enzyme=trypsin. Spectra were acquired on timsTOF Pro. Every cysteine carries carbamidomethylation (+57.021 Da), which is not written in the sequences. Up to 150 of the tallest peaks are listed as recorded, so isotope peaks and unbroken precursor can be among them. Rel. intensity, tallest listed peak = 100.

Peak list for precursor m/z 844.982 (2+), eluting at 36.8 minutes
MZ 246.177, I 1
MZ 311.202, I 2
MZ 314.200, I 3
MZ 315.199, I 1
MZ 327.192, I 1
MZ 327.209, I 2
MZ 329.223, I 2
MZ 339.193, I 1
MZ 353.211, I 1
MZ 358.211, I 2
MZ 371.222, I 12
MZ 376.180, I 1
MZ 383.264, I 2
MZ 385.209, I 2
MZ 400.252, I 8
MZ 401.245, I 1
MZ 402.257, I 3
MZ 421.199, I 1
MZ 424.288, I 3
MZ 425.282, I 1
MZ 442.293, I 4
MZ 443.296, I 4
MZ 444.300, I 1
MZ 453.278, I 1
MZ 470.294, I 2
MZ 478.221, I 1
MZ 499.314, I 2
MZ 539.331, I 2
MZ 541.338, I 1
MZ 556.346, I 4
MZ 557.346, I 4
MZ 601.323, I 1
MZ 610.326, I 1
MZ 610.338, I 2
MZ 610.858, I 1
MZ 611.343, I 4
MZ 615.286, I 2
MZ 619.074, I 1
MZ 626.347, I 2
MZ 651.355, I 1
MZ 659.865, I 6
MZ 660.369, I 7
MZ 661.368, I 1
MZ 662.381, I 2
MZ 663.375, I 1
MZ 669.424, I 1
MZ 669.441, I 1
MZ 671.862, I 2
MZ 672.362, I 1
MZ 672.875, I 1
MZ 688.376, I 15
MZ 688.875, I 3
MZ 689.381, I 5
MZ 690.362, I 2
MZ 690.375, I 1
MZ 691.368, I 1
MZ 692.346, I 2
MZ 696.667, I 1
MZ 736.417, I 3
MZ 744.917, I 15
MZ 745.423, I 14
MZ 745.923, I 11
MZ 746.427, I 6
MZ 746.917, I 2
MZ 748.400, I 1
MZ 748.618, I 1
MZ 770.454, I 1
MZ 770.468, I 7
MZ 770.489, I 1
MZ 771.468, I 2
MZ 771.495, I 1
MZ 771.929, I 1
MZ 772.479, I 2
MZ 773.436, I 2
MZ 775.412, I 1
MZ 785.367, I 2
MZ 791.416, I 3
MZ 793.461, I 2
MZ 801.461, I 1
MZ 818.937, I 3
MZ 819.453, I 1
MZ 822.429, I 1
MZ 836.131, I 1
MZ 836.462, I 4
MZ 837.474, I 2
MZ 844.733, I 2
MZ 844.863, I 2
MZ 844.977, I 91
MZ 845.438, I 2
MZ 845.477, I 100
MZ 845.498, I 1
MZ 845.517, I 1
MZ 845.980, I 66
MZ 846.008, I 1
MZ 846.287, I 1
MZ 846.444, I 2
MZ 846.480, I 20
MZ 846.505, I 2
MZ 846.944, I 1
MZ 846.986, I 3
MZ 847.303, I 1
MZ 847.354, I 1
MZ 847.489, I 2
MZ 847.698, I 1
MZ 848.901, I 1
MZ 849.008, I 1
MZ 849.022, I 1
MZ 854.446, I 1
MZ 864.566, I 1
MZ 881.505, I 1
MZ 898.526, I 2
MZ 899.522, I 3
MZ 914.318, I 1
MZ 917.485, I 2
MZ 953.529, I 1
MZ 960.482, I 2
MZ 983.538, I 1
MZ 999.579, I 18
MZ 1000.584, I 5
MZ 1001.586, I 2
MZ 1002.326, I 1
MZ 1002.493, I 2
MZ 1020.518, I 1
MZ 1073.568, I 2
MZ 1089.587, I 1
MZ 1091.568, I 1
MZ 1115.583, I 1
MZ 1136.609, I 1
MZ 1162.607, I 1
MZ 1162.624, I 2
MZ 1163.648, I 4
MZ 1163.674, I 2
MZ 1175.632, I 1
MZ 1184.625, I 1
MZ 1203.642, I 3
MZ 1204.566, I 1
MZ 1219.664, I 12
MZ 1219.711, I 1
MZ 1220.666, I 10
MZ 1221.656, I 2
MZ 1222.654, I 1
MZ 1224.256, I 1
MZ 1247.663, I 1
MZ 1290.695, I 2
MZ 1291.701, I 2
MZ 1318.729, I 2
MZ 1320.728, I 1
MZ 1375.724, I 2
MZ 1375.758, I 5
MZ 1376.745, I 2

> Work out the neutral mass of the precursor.
1687.949 Da, where the mass equals 2 times (m/z − 1.00728).

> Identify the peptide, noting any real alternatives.
SLIGVGYTQTLRPGVK (0.99)

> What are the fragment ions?
246.177 (y2+) | 400.252 (y4+) | 556.346 (y5+) | 669.424 (y6+) | 770.489 (y7+) | 898.526 (y8+) | 999.579 (y9+) | 1162.624 (y10+) | 1219.664 (y11+) | 610.338 (y11++) | 1318.729 (y12+) | 659.865 (y12++) | 1375.758 (y13+) | 688.376 (y13++) | 744.917 (y14++) | 801.461 (y15++) | 314.200 (b3+) | 371.222 (b4+) | 470.294 (b5+) | 690.375 (b7+) | 791.416 (b8+) | 1020.518 (b10+) | 771.929 (b15++) | 539.331 (y5-NH3+) | 881.505 (y8-NH3+) | 601.323 (y11-H2O++) | 651.355 (y12-NH3++) | 736.417 (y14-NH3++) | 353.211 (b4-H2O+) | 1002.493 (b10-H2O+) | 1115.583 (b11-H2O+) | 442.293 (a5+) | 662.381 (a7+) | 836.462 (prec-NH3++) | 844.977 (prec++) | 421.199 (int(VGYT)) | 660.369 (y12++ isotope) | 688.875 (y13++ isotope) | 745.423 (y14++ isotope) | 745.923 (y14++ 2nd isotope) | 746.427 (y14++ 3rd isotope) | 845.477 (prec++ isotope) | 845.980 (prec++ 2nd isotope) | 1000.584 (y9+ isotope) | 1001.586 (y9+ 2nd isotope) | 1220.666 (y11+ isotope)

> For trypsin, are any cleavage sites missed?
It has none.